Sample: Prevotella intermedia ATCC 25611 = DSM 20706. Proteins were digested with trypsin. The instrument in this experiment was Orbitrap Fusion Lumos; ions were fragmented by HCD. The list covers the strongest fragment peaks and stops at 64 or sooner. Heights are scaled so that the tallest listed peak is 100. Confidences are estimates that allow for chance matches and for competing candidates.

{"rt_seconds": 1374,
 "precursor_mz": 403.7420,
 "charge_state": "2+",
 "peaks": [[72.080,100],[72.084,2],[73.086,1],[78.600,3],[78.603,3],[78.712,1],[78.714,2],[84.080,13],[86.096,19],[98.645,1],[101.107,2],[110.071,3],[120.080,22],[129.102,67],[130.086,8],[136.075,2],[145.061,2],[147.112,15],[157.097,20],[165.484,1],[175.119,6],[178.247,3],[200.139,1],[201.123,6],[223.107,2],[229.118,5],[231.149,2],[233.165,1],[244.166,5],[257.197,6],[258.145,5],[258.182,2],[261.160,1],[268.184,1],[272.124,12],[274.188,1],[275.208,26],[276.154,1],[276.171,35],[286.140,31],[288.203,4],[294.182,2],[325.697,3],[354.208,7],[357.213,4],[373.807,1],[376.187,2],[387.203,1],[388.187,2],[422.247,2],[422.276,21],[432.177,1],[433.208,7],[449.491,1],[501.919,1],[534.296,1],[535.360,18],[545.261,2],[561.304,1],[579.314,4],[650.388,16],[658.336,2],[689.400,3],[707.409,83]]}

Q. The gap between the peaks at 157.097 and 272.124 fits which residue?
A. That is a gap of 115.027, so it matches aspartate (D) (residue mass 115.027).

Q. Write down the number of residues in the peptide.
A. 7 residues in total.

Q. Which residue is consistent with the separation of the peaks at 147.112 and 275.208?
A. Peak-to-peak difference 128.096; matches lysine (K), residue mass 128.095.

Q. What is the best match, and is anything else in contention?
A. VGDIFKK
Match probability: 99%
Next best: none

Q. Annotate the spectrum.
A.
72.080 → V immonium
84.080 → K-17 immonium
86.096 → L/I immonium
101.107 → K immonium
120.080 → F immonium
129.102 → a2
130.086 → y1-17
147.112 → y1
157.097 → b2
201.123 → int. DI-28
229.118 → int. DI
233.165 → int. IF-28
257.197 → y2-18
258.182 → y2-17
261.160 → int. IF
268.184 → y4^2
272.124 → b3
275.208 → y2
276.171 → int. FK
286.140 → int. GDI
325.697 → y5^2
354.208 → y6^2
376.187 → int. DIF
422.276 → y3
433.208 → int. GDIF
535.360 → y4
650.388 → y5
689.400 → y6-18
707.409 → y6